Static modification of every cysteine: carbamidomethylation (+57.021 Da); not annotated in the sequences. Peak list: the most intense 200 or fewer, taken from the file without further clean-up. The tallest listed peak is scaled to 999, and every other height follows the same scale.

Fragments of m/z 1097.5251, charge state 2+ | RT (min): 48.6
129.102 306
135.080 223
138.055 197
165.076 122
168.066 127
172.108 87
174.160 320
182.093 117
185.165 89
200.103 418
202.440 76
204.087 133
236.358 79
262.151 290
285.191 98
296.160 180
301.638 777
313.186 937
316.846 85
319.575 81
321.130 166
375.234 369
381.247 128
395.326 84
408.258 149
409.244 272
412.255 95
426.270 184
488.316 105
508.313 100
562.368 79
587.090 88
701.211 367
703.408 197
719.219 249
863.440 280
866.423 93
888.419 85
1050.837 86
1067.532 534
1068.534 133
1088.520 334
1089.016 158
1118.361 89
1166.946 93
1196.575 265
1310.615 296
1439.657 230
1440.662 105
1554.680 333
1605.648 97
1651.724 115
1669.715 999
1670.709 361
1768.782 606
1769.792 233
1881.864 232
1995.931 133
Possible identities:
1. QALLVDDENEGFCGGTILSR (near certain)
Precursor mass error: -0.7 ppm | Explained intensity: 66% | Cleavages seen: 14 of 19 | Source protein: coagulation factor Xa (f10.L, Q6PAG2) | Position in protein: 242-261 | Termini: one end was not made by the enzyme | Order taken from the database: Q1-A2, G11-F12, G14-T16, S19-R20
Annotation: 172.11 [a2]; 182.09 [b2-H2O]; 200.10 [b2]; 262.15 [y2]; 285.19 [a3]; 296.16 [b3-NH3]; 313.19 [b3]; 375.23 [y3]; 408.26 [b4-H2O]; 409.24 [b4-NH3]; 426.27 [b4]; 488.32 [y4]; 508.31 [b5-NH3]; 703.41 [y7]; 863.44 [y8]; 866.42 [b8-H2O]; 1067.53 [y10]; 1068.53 [y10 iso1]; 1088.52 [prec-H2O++]; 1089.02 [prec-H2O++ iso1]; 1196.58 [y11]; 1310.62 [y12]; 1439.66 [y13]; 1440.66 [y13 iso1]; 1554.68 [y14]; 1669.72 [y15]; 1670.71 [y15 iso1]; 1768.78 [y16]; 1769.79 [y16 iso1]; 1881.86 [y17]

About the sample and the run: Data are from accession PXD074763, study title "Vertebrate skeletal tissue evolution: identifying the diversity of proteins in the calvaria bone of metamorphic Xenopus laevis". Derived from Xenopus laevis. Stage NF60 calvaria cleaned with collagenase/trypsin and dried, chondroitinase-treated, then extracted sequentially with 4 M guanidine (E1) and 0.5 M EDTA (E2). SP3 cleanup and trypsin digestion, reversed-phase nanoLC on UltiMate 3000 with Q Exactive HF-X, HCD. Recorded for this sample: material: calvaria bone (frontoparietal); time: stage NF60 (metamorphic tadpole). Protease: trypsin. Run on Q Exactive HF-X, fragmented with HCD.